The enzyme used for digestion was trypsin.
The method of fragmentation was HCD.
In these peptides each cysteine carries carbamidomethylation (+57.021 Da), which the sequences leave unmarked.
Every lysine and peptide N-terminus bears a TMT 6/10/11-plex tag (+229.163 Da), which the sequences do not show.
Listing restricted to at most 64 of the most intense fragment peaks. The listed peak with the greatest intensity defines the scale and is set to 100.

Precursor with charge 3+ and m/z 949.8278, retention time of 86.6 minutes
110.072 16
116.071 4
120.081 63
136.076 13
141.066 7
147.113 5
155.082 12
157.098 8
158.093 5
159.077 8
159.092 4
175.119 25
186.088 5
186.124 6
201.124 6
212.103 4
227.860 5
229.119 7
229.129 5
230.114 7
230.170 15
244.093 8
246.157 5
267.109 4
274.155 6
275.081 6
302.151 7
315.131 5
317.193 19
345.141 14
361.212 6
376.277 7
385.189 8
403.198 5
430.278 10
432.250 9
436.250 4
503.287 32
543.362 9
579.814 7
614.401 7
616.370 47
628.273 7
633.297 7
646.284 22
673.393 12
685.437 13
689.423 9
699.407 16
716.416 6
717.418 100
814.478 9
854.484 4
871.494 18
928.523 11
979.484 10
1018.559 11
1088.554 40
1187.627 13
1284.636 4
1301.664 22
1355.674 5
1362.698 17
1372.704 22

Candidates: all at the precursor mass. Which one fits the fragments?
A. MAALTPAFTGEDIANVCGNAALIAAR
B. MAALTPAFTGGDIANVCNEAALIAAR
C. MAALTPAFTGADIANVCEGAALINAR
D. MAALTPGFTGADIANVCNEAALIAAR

Selected: D, MAALTPGFTGADIANVCNEAALIAAR. A count of matched b and y ions gives 13 for A, 19 for B, 8 for C and 21 for D.

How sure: 99%
Fragment ions:
175.12 → y1 +R
246.16 → y2 +A
317.19 → y3 +A
430.28 → y4 +I
543.36 → y5 +L
614.40 → y6 +A
685.44 → y7 +A
928.52 → y9 +NE
1088.55 → y10 +C
1187.63 → y11 +V
1301.66 → y12 +N
1372.70 → y13 +A
361.21 → b1 +M
432.25 → b2 +A
503.29 → b3 +A
616.37 → b4 +L
717.42 → b5 +T
814.48 → b6 +P
871.49 → b7 +G
1018.56 → b8 +F
1362.70 → b12
158.09 → y1-17
229.13 → y2-17
1284.64 → y12-17
1355.67 → y13-17
699.41 → b5-18
689.42 → a5
141.07 → int(TG-18)
155.08 → int(PG)
159.08 → int(TG)
186.09 → int(AN)
201.12 → int(DI-28)
212.10 → int(TGA-18)
229.12 → int(DI)
230.11 → int(TGA)
244.09 → int(NE)
275.08 → int(CN)
302.15 → int(PGF)
315.13 → int(NEA)
345.14 → int(TGAD)
403.20 → int(TPGF)
120.08 → immonium F
230.17 → cleaved tag